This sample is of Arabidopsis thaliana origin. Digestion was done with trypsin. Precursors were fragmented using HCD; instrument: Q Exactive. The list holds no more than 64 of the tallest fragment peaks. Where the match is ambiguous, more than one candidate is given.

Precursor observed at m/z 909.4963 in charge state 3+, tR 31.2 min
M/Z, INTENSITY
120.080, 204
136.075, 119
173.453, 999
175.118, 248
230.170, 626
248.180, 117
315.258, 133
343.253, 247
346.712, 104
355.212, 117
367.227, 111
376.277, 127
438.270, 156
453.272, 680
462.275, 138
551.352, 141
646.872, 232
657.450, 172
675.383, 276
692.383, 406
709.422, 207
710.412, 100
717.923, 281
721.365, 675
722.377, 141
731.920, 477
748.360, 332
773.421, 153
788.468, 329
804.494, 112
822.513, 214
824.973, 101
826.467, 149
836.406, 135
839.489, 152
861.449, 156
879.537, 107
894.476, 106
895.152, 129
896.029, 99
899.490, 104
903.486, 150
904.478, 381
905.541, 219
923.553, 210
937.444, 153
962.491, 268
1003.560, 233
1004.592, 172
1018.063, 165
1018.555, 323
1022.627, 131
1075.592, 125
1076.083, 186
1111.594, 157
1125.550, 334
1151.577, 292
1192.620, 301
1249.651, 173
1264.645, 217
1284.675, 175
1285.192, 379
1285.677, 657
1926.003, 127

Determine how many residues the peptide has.
21 amino acid residues.

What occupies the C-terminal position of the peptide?
Arginine, R.

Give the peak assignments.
[(175.118, "y1 +R"), (721.365, "y7"), (836.406, "y8 +D"), (937.444, "y9 +T"), (1151.577, "y11 +TL"), (1264.645, "y12 +I"), (1018.063, "y17^2"), (1192.620, "y20^2 +YAD"), (343.253, "b1 +[TMT6plex]-I"), (692.383, "b4 +YAD"), (646.872, "b7^2 +K[TMT6plex]EN"), (675.383, "b8^2 +G"), (731.920, "b9^2 +I"), (788.468, "b10^2 +I"), (1003.560, "b14^2"), (1075.592, "b16^2 +SG"), (315.258, "a1"), (903.486, "prec-H2O^3"), (136.075, "imm Y"), (230.170, "cleaved tag")]

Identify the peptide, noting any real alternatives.
[TMT6plex]-IYADK[TMT6plex]ENGIITLTDSGIGMTR (99%)